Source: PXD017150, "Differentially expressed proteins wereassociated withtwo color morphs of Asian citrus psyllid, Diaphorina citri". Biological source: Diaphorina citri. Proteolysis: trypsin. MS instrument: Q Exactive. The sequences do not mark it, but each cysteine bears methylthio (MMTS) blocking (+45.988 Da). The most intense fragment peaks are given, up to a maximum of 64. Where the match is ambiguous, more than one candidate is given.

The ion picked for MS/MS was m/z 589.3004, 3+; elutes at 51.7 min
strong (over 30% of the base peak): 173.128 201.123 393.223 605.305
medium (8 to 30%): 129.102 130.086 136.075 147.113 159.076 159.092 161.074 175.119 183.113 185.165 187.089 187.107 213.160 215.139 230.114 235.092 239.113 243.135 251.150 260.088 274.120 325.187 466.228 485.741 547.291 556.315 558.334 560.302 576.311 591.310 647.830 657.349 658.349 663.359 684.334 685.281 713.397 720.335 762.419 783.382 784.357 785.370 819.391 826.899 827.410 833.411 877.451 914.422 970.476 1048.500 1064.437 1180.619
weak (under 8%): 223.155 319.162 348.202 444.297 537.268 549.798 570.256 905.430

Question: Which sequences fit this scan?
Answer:
  LSGDVNPLHIDPDFAR [99%]

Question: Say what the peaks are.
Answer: 173.13 a2, 175.12 y1, 183.11 b2-18, 201.12 b2, 223.16 int. LH-28, 251.15 int. LH, 260.09 int. SGD, 325.19 int. NPL, 348.20 int. PLH, 393.22 y3, 485.74 y8^2, 576.31 int. PLHID, 605.31 y5, 647.83 y11^2, 720.34 y6, 783.38 y14^2, 826.90 y15^2, 833.41 y7, 970.48 y8, 1180.62 y10

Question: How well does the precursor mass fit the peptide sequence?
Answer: Calculated m/z 589.3004 implies an error of -0.1 ppm.

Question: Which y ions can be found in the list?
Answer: y1, y3, y5, y6, y7, y8, y10, y11, y14 and y15.

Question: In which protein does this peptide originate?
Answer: LOW QUALITY PROTEIN: peroxisomal multifunctional enzyme type 2 (LOC108253294, A0A1S4EJW6), residues 178 to 193.

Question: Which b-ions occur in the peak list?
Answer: b2.